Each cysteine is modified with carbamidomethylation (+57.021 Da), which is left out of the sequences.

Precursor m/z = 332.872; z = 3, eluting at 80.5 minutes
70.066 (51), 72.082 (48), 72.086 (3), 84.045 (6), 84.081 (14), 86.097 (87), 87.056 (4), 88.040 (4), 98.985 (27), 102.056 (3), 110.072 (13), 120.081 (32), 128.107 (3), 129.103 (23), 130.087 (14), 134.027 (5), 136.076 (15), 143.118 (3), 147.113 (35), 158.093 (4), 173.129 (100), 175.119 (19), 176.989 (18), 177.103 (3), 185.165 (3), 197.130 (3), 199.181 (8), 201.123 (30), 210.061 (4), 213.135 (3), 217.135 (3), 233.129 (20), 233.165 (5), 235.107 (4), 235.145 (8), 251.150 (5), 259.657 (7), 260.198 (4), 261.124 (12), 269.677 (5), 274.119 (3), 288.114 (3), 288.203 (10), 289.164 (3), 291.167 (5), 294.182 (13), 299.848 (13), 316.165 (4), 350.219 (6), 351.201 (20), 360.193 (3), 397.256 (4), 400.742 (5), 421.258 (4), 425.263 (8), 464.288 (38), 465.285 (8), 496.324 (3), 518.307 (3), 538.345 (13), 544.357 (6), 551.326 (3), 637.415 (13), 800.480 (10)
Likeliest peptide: VPYVLHLR
P(correct): 0.99
Formula: C48H77N13O10
Calculated monoisotopic mass: 995.5916 Da
Matched intensity: 38%
Neutral mass: 995.594 Da
Residues whose order the peaks leave open: none
Peak assignments:
ion	m/z
y1+ +R	175.12
y2+ +L	288.20
y3+ +H	425.26
y3++	213.14
y4+ +L	538.35
y4++	269.68
y5+ +V	637.42
y6+ +Y	800.48
y6++	400.74
y7+++ +P	299.85
b2+ +VP	197.13
b3+ +Y	360.19
y1-NH3+	158.09
int VLH	350.22
imm(P)	70.07
imm(V)	72.08
imm(L/I)	86.10
imm(H)	110.07
imm(Y)	136.08

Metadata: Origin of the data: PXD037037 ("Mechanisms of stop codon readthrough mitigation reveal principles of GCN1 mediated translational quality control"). Species in the dataset: Caenorhabditis elegans and Homo sapiens. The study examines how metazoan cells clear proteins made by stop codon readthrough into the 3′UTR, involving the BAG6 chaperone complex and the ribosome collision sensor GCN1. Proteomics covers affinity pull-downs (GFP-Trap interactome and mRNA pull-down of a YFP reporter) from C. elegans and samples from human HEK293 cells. Digestion was done with trypsin. MS/MS on Q Exactive HF, fragmentation by HCD.